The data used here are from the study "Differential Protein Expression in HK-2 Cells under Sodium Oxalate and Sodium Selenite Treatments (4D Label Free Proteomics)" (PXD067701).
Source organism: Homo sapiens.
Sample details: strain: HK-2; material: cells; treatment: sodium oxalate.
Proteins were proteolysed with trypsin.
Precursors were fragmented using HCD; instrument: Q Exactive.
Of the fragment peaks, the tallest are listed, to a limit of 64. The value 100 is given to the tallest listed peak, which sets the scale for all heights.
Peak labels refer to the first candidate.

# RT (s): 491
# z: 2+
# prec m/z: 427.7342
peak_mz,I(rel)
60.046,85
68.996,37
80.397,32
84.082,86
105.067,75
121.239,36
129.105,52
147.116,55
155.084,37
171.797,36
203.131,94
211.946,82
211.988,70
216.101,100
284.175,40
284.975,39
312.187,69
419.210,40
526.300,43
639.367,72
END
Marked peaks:
639.367  y5
216.101  b2
419.210  prec-NH3 2+
60.046  imm S
Match: SQDVLHR 60%; alternatively another sequence or form 40%
Measured neutral mass: 853.454 Da